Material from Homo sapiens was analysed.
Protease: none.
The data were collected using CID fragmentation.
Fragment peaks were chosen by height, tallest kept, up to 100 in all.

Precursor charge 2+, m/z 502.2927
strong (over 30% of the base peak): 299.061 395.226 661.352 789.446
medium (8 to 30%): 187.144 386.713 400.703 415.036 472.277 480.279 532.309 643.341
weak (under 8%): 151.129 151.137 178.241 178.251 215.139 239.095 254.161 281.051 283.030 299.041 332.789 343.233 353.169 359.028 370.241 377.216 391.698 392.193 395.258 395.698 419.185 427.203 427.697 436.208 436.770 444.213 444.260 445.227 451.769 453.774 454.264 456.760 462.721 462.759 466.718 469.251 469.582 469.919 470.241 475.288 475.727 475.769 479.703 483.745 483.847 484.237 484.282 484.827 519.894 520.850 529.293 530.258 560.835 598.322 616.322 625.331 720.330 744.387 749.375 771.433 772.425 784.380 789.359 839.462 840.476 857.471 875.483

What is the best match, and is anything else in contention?
TIKEGSQLK
Confidence in the match: confident, 99%
Could also be: nothing close

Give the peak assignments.
395.226,y7^2
789.446,y7
661.352,y6
532.309,y5
187.144,a2
386.713,y7-NH3^2
643.341,y6-H2O
472.277,b4
215.139,b2
451.769,y8^2
857.471,b8
771.433,y7-H2O
475.288,y4
454.264,b4-H2O
744.387,b7
343.233,b3
772.425,y7-NH3
839.462,b8-H2O
529.293,b5
598.322,b6-H2O